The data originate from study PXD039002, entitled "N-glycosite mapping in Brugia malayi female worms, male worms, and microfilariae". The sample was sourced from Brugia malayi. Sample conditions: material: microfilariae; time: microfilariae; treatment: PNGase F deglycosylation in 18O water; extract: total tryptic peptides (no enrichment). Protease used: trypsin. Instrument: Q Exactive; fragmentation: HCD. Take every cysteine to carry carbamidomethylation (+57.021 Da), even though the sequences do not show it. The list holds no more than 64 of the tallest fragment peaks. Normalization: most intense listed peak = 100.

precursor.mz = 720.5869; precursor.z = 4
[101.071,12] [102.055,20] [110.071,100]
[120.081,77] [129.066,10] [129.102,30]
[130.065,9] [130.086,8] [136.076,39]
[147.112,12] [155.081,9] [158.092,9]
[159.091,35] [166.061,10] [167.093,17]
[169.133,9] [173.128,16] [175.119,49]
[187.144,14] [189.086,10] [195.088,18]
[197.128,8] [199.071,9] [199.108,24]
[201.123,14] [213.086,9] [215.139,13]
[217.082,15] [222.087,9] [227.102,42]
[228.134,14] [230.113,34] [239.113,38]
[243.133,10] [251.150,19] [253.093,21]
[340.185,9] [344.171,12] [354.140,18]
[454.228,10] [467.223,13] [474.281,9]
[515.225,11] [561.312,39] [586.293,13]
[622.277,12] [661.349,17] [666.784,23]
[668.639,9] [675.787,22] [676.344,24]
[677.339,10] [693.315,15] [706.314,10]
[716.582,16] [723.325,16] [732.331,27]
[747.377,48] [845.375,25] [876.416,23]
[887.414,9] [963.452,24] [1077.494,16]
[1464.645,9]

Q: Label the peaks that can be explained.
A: y1 175.119, y3 474.281, y4 561.312, y5 676.344, y6 747.377, y7 876.416, y8 963.452, y9 1077.494, b2 239.113, b3 354.140, b4 467.223, b8++ 515.225, b11++ 675.787, b12++ 732.331, b14++ 845.375, b17+++ 668.639, y1-NH3 158.092, y2-NH3 344.171, b11-H2O++ 666.784, b12-H2O++ 723.325, int(SL-CO) 173.128, int(TL-CO) 187.144, int(SE-CO) 189.086, int(TL-H2O) 197.128, int(SE-H2O) 199.071, int(PE-CO) 199.108, int(SL) 201.123, int(TL) 215.139, int(SE) 217.082, int(PE) 227.102, int(LN) 228.134, int(EL) 243.133, int(HD) 253.093, int(LPE) 340.185, int(PELN) 454.228, Imm-E 102.055, Imm-H 110.071, Imm-F 120.081, Imm-Y 136.076, Imm-W 159.091

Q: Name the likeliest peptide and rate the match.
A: THDLFYHDYGTLPELNSEADSLWR
Certainty: firm

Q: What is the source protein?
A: Pleiotropic regulator 1 (bma-plrg-1, A0A0K0IYL0), residues 46 to 69; the same sequence is also encoded elsewhere (other genes: 1).

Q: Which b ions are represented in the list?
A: b2, b3, b4, b8, b11, b12, b14 and b17.

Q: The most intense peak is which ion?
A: m/z 110.071 is due to Imm-H, that is, the immonium ion of histidine.

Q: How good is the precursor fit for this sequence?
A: Using the theoretical m/z of 720.5872, one obtains an error of -0.5 ppm.